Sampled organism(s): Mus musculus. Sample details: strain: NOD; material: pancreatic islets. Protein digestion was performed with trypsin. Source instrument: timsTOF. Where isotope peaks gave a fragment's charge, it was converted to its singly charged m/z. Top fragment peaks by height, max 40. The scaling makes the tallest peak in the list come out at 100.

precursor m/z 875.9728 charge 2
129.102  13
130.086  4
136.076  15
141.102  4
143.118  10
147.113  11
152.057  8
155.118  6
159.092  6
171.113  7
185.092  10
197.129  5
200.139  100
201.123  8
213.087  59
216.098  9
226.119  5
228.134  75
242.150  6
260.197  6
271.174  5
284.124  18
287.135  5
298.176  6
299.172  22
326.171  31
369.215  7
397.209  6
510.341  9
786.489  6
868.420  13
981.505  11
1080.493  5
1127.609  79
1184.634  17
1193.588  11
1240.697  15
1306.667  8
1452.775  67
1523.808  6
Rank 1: [Carbamidomethyl]-GLAPDLPEDLYHLIK
Confidence: 0.70
Other contenders: another sequence or form 0.30
Assignments: {"a2": 200.139, "y9": 1127.609, "b2": 228.134, "y12": 1452.775, "internal PD": 213.087, "internal PDL": 326.171, "b3": 299.172, "internal APD": 284.124, "imm. Y": 136.076, "y10": 1240.697, "y1-H2O": 129.102, "y1": 147.113, "internal PD-CO": 185.092, "y4": 510.341, "internal LAPD": 397.209, "y2": 260.197, "y6": 786.489, "y13": 1523.808, "a3": 271.174, "y1-NH3": 130.086}